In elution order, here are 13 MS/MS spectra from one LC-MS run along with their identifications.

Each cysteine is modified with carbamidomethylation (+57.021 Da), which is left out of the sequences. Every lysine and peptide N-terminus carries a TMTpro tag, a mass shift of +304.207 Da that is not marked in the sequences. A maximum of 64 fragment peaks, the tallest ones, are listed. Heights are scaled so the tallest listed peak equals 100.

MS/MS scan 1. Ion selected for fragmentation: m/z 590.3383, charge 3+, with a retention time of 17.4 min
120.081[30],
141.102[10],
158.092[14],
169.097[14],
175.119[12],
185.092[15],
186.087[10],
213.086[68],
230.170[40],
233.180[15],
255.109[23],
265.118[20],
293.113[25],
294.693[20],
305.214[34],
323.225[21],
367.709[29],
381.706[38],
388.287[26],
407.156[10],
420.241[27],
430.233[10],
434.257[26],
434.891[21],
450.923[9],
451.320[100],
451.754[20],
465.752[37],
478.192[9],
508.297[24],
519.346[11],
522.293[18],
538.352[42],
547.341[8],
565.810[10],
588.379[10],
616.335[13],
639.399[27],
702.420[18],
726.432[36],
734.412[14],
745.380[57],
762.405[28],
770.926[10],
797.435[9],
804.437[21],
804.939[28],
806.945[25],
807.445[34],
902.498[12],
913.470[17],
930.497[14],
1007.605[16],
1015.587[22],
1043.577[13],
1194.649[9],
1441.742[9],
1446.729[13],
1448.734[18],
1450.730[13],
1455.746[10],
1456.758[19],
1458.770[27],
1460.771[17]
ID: DRGEPALSTSK
Confidence: 0.99
Calculated mass: 1767.9976 Da
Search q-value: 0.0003
Annotation:
y1 451.320
y2 538.352
y3 639.399
y4 726.432
y7 1007.605
b1 420.241
b4 762.405
b4++ 381.706
b5++ 430.233
b6 930.497
b6++ 465.752
b7 1043.577
b7++ 522.293
b8++ 565.810
b9++ 616.335
b4-NH3 745.380
b6-NH3 913.470
a4 734.412
a6 902.498
a7 1015.587
cleaved tag 305.214

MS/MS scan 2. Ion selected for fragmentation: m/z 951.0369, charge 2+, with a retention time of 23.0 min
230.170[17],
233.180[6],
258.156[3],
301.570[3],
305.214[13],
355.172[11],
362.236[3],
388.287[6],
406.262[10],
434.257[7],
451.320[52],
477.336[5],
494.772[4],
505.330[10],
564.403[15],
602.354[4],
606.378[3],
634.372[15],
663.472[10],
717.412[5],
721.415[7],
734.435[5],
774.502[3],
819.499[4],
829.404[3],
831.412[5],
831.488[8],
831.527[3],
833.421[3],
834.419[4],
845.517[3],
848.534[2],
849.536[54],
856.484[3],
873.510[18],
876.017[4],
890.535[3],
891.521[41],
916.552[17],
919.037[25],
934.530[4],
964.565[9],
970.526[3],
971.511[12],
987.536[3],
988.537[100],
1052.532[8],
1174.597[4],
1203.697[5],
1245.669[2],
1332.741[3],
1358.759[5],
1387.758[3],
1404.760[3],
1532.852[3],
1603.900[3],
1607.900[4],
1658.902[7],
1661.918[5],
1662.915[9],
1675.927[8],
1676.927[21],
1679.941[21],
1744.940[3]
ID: TVEM(ox)RDGEVIK
Confidence: 0.99
Calculated mass: 1900.0585 Da
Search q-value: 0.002
Annotation:
y1 451.320
y2 564.403
y3 663.472
y5 849.536
y6 964.565
b1 406.262
b2 505.330
b3 634.372
b6 1052.532
y4-H2O 774.502
y5-H2O 831.527
y8-CH4SO 1203.697
y9-CH4SO 1332.741
b4-CH4SO 717.412
b5-CH4SO 873.510
b6-CH4SO 988.537
b8-CH4SO 1174.597
a2 477.336
a3 606.378
prec-CH4SO++ 919.037
cleaved tag 305.214

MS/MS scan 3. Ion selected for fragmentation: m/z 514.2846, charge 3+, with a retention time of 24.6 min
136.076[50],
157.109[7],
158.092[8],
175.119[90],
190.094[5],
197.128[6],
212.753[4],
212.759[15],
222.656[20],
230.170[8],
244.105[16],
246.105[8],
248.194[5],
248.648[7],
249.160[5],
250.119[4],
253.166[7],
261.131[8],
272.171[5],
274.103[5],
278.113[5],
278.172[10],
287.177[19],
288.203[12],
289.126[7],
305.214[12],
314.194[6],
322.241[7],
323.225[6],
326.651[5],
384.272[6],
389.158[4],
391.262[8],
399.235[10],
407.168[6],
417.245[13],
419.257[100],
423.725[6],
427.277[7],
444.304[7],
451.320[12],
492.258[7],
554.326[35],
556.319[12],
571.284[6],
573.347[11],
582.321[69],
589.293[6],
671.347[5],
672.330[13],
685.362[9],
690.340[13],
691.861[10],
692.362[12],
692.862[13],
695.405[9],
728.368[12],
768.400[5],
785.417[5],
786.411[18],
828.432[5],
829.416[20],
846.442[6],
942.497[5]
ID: NYITGDELRR
Confidence: 0.99
Calculated mass: 1539.8330 Da
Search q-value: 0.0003
Annotation:
y1 175.119
y3 444.304
y3++ 222.656
y4 573.347
y4++ 287.177
y7 846.442
y7++ 423.725
b1 419.257
b2 582.321
b3 695.405
y1-H2O 157.109
y1-NH3 158.092
y2-NH3 314.194
y3-NH3 427.277
y4-NH3 556.319
y4-H2O++ 278.172
y5-NH3 671.347
y6-NH3 728.368
y7-H2O 828.432
y7-NH3 829.416
y8-NH3 942.497
a1 391.262
a2 554.326
internal TGD 274.103
internal ELR 399.235
imm(Y) 136.076
cleaved tag 305.214

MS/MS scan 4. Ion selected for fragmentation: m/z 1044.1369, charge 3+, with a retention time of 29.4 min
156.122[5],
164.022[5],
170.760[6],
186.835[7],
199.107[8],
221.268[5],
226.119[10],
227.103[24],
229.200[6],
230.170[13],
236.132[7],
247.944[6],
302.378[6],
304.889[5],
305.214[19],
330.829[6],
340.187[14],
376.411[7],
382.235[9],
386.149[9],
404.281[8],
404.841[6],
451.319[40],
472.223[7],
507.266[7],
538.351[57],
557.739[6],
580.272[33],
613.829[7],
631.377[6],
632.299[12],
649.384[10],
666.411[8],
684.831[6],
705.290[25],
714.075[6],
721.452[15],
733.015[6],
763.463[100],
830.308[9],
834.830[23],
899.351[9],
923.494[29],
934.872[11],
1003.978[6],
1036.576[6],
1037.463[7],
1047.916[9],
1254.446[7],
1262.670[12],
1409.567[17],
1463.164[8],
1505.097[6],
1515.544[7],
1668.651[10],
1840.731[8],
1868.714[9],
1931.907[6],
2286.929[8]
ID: CDGERDCPDGSDEAPEICPQSK
Confidence: 0.99
Calculated mass: 3129.3935 Da
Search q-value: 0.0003
Annotation:
y1 451.319
y2 538.351
y3 666.411
y4 763.463
y4++ 382.235
y5 923.494
y6 1036.576
y8 1262.670
b2 580.272
b6 1037.463
b9 1409.567
b9++ 705.290
b12 1668.651
b12++ 834.830
b13++ 899.351
b14++ 934.872
b16++ 1047.916
y3-NH3 649.384
internal PE-CO 199.107
internal PQ 226.119
internal PE 227.103
internal PEI 340.187
internal CPQ 386.149
cleaved tag 305.214

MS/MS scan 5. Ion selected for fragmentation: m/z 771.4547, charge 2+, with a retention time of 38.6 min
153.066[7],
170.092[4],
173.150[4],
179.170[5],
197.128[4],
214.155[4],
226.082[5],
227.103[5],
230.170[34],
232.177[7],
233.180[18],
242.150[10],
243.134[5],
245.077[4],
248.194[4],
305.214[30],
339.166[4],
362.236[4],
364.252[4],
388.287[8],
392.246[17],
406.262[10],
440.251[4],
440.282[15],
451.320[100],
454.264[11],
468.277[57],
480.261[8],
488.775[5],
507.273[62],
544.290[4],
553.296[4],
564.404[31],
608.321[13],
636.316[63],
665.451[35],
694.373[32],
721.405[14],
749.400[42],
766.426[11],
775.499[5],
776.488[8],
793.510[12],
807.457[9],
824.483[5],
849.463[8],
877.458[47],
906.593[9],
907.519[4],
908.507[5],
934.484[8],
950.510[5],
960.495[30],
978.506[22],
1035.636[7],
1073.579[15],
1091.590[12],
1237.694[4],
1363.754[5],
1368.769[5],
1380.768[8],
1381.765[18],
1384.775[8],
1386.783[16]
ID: SDELQTIK
Confidence: 0.99
Calculated mass: 1540.8958 Da
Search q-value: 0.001
Annotation:
y1 451.320
y2 564.404
y3 665.451
y4 793.510
y5 906.593
y6 1035.636
b1 392.246
b2 507.273
b3 636.316
b4 749.400
b5 877.458
b6 978.506
b7 1091.590
y4-H2O 775.499
y4-NH3 776.488
b6-H2O 960.495
b7-H2O 1073.579
a1 364.252
a3 608.321
a4 721.405
a5 849.463
a6 950.510
internal LQ-CO 214.155
internal LQ 242.150
internal EL 243.134
internal DE 245.077
cleaved tag 305.214

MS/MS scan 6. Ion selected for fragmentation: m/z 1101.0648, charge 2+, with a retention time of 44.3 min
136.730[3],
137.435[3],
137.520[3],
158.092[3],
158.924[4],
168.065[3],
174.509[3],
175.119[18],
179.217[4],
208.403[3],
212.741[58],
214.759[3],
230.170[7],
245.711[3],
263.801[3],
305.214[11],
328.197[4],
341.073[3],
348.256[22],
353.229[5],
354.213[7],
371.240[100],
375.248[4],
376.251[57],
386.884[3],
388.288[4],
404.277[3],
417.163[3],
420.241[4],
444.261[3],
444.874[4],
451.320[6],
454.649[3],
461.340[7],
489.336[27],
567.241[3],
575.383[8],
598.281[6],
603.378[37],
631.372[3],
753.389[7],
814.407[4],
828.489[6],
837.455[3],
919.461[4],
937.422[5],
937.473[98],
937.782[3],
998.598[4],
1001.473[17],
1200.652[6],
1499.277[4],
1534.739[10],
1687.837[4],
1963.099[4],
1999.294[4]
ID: AINPQGLSDPSPM(ox)SDPVR
Confidence: 0.90
Calculated mass: 2200.1119 Da
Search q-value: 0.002
Annotation:
y1 175.119
y3 371.240
y9 1001.473
b1 376.251
b2 489.336
b3 603.378
b5 828.489
b7 998.598
b9 1200.652
y1-NH3 158.092
y3-H2O 353.229
y3-NH3 354.213
y7-CH4SO 753.389
y9-CH4SO 937.473
a1 348.256
a2 461.340
a3 575.383
internal PQGLSD 598.281
cleaved tag 305.214

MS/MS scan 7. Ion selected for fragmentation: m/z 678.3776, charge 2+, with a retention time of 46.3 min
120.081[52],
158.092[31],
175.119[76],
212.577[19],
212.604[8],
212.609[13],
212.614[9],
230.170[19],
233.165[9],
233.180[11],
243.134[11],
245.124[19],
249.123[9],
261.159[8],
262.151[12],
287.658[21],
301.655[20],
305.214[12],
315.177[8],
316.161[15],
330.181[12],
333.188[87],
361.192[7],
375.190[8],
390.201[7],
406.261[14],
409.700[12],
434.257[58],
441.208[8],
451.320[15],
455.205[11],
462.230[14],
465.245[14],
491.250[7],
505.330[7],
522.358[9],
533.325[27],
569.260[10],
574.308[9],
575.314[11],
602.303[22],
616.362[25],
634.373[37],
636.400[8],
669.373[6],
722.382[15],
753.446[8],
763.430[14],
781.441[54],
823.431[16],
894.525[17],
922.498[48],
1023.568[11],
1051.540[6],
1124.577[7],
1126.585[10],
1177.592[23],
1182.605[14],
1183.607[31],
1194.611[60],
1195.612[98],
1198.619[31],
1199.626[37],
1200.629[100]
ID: EVTFLEASR
Confidence: 0.99
Calculated mass: 1354.7417 Da
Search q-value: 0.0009
Annotation:
y1 175.119
y2 262.151
y3 333.188
y4 462.230
y5 575.314
y6 722.382
y7 823.431
y8 922.498
b1 434.257
b2 533.325
b3 634.373
b4 781.441
b5 894.525
b6 1023.568
y1-NH3 158.092
y2-NH3 245.124
y3-H2O 315.177
y3-NH3 316.161
b3-H2O 616.362
b4-H2O 763.430
a1 406.261
a2 505.330
a4 753.446
prec-H2O++ 669.373
internal FL-CO 233.165
internal LE 243.134
internal TF 249.123
internal FL 261.159
internal FLE 390.201
internal TFLE 491.250
imm(F) 120.081
cleaved tag 305.214

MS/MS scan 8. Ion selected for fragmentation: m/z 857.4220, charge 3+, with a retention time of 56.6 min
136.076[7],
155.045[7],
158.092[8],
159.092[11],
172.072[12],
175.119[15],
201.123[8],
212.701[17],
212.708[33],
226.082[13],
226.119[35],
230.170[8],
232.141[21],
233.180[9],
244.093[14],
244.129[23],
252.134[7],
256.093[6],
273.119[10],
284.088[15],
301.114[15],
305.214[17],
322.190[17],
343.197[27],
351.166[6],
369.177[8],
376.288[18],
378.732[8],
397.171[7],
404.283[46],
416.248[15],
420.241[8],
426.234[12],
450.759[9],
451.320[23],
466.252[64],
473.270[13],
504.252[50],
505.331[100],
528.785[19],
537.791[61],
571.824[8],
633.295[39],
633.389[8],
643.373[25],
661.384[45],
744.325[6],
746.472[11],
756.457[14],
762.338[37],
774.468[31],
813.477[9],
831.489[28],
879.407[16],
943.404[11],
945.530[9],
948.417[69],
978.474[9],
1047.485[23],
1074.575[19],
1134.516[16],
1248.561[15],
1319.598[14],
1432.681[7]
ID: VM(ox)SSIGNELANSVWEEGSQGR
Confidence: 0.99
Calculated mass: 2569.2403 Da
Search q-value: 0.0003
Annotation:
y1 175.119
y2 232.141
y5 504.252
y6 633.295
y7 762.338
y8 948.417
y9 1047.485
y10 1134.516
y11 1248.561
y12 1319.598
y13 1432.681
b1 404.283
y1-NH3 158.092
y7-H2O 744.325
b4-CH4SO 661.384
b5-CH4SO 774.468
b6-CH4SO 831.489
b7-CH4SO 945.530
b8-CH4SO 1074.575
a1 376.288
internal ANS 273.119
internal GNE 301.114
imm(W) 159.092
cleaved tag 305.214

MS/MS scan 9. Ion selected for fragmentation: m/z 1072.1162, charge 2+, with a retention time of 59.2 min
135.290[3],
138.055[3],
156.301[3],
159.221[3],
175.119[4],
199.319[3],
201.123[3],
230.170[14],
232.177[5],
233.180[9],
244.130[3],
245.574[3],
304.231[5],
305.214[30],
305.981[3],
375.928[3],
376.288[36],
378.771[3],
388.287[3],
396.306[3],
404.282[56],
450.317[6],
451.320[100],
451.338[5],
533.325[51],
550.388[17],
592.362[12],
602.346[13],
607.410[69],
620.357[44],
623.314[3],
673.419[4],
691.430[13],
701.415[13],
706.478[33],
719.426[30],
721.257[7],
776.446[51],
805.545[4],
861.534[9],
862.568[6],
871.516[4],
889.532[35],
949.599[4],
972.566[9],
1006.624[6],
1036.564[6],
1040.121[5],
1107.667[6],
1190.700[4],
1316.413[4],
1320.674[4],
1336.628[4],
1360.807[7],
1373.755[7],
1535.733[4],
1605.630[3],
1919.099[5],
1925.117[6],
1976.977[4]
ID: VESVGLM(ox)TGSGVVGVK
Confidence: 0.99
Calculated mass: 2142.2215 Da
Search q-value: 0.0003
Annotation:
y1 451.320
y2 550.388
y3 607.410
y4 706.478
y5 805.545
y6 862.568
y7 949.599
y8 1006.624
y9 1107.667
b1 404.282
b2 533.325
b3 620.357
b4 719.426
b5 776.446
b6 889.532
b7 1036.564
y10-CH4SO 1190.700
y12-CH4SO 1360.807
b3-H2O 602.346
b4-H2O 701.415
b6-H2O 871.516
b7-CH4SO 972.566
b11-H2O 1320.674
b12-CH4SO 1373.755
a1 376.288
a3 592.362
a4 691.430
a6 861.534
prec-CH4SO++ 1040.121
internal SVG 244.130
cleaved tag 305.214

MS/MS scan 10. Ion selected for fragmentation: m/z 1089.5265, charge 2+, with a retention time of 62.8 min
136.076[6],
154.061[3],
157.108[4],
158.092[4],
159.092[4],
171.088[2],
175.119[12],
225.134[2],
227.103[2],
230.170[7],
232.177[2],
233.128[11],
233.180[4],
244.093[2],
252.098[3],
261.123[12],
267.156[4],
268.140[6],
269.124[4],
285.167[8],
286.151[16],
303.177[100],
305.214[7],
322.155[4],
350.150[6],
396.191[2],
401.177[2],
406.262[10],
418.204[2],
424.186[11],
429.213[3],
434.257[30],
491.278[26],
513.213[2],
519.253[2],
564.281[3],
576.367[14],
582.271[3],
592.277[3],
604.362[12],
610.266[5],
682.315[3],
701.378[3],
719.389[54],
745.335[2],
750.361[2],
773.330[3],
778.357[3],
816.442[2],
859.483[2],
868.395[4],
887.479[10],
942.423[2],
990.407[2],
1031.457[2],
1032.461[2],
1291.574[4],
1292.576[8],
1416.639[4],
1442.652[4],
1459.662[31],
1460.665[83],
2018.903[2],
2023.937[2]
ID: EGIDPAPYYWYTDQR
Confidence: 0.99
Calculated mass: 2177.0390 Da
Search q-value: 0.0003
Annotation:
y1 175.119
y2 303.177
y3 418.204
y4 519.253
y5 682.315
y6 868.395
y7 1031.457
y9 1291.574
y11 1459.662
b1 434.257
b2 491.278
b3 604.362
b4 719.389
b5 816.442
b6 887.479
y1-H2O 157.108
y1-NH3 158.092
y2-H2O 285.167
y2-NH3 286.151
y3-NH3 401.177
b4-H2O 701.378
a1 406.262
a3 576.367
a6 859.483
internal PY-CO 233.128
internal DQ 244.093
internal PY 261.123
internal YW-CO 322.155
internal YW 350.150
internal PYY 424.186
internal PAPY 429.213
internal YYW 513.213
internal PAPYY 592.277
internal PYYW 610.266
internal PYYWY 773.330
internal PAPYYW 778.357
imm(Y) 136.076
imm(W) 159.092
cleaved tag 305.214
y7 isotope 1032.461

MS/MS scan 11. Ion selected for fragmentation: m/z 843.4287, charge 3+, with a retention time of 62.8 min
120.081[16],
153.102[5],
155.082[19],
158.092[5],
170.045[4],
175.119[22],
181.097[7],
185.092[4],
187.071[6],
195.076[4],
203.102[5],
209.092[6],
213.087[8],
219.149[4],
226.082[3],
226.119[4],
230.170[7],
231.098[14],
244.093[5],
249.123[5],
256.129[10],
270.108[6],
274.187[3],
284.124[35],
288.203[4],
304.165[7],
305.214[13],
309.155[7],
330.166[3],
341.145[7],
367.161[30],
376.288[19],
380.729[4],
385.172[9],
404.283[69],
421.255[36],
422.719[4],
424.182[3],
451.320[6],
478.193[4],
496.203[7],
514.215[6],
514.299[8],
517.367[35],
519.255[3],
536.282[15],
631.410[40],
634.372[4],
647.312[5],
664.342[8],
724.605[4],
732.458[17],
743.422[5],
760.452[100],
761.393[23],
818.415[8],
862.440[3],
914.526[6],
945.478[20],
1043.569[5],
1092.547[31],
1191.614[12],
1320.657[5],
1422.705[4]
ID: VINEPGETEVFM(ox)TPQDFVR
Confidence: 0.99
Calculated mass: 2527.2589 Da
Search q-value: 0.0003
Annotation:
y1 175.119
y2 274.187
y3 421.255
y4 536.282
y5 664.342
y6 761.393
y7 862.440
b1 404.283
b2 517.367
b3 631.410
b4 760.452
b6 914.526
b7 1043.569
y1-NH3 158.092
y4-NH3 519.255
y5-NH3 647.312
y7-H2O++ 422.719
y8-CH4SO 945.478
y9-CH4SO 1092.547
y10-CH4SO 1191.614
y11-CH4SO 1320.657
b4-NH3 743.422
a1 376.288
a4 732.458
internal PG 155.082
internal GE 187.071
internal ET-CO 203.102
internal ET-H2O 213.087
internal NE-H2O 226.082
internal PQ 226.119
internal ET 231.098
internal NE 244.093
internal EPG 284.124
internal TEV 330.166
internal NEP 341.145
internal PGET 385.172
internal PGETE 514.215
imm(F) 120.081
cleaved tag 305.214

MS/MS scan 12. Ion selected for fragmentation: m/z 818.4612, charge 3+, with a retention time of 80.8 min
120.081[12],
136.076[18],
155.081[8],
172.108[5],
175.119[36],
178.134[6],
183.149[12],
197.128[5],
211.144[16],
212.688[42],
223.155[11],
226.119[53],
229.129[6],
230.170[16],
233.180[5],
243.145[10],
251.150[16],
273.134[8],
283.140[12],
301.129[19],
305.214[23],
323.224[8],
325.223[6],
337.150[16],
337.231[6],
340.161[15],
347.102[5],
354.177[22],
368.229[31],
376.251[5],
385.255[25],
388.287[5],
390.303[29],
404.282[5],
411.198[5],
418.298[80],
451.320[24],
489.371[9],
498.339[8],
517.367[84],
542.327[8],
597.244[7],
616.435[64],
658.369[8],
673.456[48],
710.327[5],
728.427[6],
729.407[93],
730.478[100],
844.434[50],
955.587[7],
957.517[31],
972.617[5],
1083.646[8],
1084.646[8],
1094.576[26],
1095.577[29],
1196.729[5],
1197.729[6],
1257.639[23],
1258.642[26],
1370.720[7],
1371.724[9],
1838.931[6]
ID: LVVGGPQQLYHLDACIPLR
Confidence: 0.99
Calculated mass: 2452.3585 Da
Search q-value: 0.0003
Annotation:
y1 175.119
y3 385.255
y4 498.339
y5 658.369
y6 729.407
y7 844.434
y8 957.517
y9 1094.576
y10 1257.639
y11 1370.720
b1 418.298
b2 517.367
b3 616.435
b4 673.456
b5 730.478
b7 955.587
b8 1083.646
b9 1196.729
y3-NH3 368.229
a1 390.303
a2 489.371
internal GP 155.081
internal IP-CO 183.149
internal IP 211.144
internal HL-CO 223.155
internal PQ 226.119
internal HL 251.150
internal YH-CO 273.134
internal GPQ 283.140
internal YH 301.129
internal GGPQ 340.161
internal DAC 347.102
internal PQQ 354.177
internal GPQQ 411.198
imm(Y) 136.076
cleaved tag 305.214
b8 isotope 1084.646
y9 isotope 1095.577
b9 isotope 1197.729
y10 isotope 1258.642
y11 isotope 1371.724

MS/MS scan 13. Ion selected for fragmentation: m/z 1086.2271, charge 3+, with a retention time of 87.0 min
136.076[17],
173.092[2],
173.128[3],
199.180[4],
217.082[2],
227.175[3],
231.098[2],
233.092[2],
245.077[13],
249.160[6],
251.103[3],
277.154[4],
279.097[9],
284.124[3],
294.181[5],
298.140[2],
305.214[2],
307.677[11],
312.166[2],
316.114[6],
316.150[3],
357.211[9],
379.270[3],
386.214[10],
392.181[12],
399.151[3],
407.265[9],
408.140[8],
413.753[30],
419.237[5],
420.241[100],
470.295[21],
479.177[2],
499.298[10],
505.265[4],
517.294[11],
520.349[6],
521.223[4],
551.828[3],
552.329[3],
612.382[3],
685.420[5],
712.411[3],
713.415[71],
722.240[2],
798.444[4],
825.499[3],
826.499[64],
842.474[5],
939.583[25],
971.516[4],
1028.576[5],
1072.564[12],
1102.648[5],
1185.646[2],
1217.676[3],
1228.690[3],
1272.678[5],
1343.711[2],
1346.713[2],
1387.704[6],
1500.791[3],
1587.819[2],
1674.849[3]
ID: DPPVILYDEATSSLDSITEETILGAM(ox)R
Confidence: 0.90
Calculated mass: 3255.6393 Da
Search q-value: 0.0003
Annotation:
b1 420.241
b2 517.294
b4 713.415
b5 826.499
b6 939.583
b7 1102.648
b8 1217.676
b9 1346.713
y4-CH4SO 386.214
y5-CH4SO 499.298
y6-CH4SO 612.382
y8-CH4SO 842.474
y9-CH4SO 971.516
y10-CH4SO 1072.564
y11-CH4SO 1185.646
y12-CH4SO 1272.678
y13-CH4SO 1387.704
b11-H2O 1500.791
b12-H2O 1587.819
b13-H2O 1674.849
a4 685.420
internal AT 173.092
internal IL-CO 199.180
internal DE-CO 217.082
internal IL 227.175
internal TE 231.098
internal DE 245.077
internal LY-CO 249.160
internal YD-CO 251.103
internal LY 277.154
internal YD 279.097
internal PPV 294.181
internal SLD-H2O 298.140
internal DEA 316.114
internal SLD 316.150
internal LYD 392.181
internal PPVI 407.265
internal YDE 408.140
internal YDEA 479.177
internal ILYD 505.265
internal PPVIL 520.349
internal LYDE 521.223
imm(Y) 136.076
cleaved tag 305.214

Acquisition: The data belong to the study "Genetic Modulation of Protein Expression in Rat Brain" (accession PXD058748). The sample was taken from Rattus norvegicus. The sample: material: whole brain. The digest was prepared with trypsin. Data were collected with HCD fragmentation on Orbitrap Fusion.